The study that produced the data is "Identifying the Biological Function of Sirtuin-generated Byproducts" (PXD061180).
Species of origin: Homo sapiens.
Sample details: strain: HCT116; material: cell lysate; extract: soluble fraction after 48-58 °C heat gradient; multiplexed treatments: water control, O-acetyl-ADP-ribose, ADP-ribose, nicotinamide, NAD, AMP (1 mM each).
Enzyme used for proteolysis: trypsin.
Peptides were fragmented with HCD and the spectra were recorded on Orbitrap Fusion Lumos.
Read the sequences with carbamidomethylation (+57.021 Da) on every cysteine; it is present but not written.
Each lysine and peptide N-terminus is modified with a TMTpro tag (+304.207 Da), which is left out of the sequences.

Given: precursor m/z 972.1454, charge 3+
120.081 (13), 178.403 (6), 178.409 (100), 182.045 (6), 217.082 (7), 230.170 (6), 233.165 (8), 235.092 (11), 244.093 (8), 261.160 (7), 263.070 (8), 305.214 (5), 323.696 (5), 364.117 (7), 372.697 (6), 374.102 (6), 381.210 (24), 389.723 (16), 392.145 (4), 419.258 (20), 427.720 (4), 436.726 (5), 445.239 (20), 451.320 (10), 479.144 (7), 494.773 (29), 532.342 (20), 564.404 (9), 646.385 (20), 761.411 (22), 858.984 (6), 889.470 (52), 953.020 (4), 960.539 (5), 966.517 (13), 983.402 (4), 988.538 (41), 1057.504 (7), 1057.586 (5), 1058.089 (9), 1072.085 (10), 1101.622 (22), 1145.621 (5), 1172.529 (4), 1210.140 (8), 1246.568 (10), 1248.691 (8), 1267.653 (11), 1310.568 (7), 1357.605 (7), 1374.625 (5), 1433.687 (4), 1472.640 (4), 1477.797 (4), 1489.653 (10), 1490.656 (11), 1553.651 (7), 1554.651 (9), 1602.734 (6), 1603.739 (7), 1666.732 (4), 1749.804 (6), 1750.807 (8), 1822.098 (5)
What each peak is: 235.09 (y(2)), 983.40 (y(8)), 1310.57 (y(11)), 1553.65 (y(13)), 1666.73 (y(14)), 419.26 (b(1)), 532.34 (b(2)), 646.39 (b(3)), 761.41 (b(4)), 889.47 (b(5)), 988.54 (b(6)), 1101.62 (b(7)), 1248.69 (b(8)), 966.52 (b(14)^2), 217.08 (y(2)-18), 364.12 (y(3)-18), 479.14 (y(4)-18), 1246.57 (y(11)-64), 1374.63 (y(12)-64), 1489.65 (y(13)-64), 1602.73 (y(14)-64), 1749.80 (y(15)-64), 960.54 (a(6)), 392.15 (int(FED)), 120.08 (imm(F)), 305.21 (whole tag), 1490.66 (y(13)-64 13C), 1554.65 (y(13) 13C), 1603.74 (y(14)-64 13C), 1750.81 (y(15)-64 13C)
Top candidate: NLNDQVLFIDQGNRPLFEDM[Oxidation]TD
Est. probability: 0.99
Elemental formula: C120[13C]7H197N31[15N]2O43S
Error: +0.2 ppm
Backbone bonds with an ion: 12 of 21
From protein: Interleukin-18 (IL18, Q14116)
Observed mass: 2913.414 Da
Order not shown by the fragments: D10-Q11, G12-R14, P15-M20, T21-D22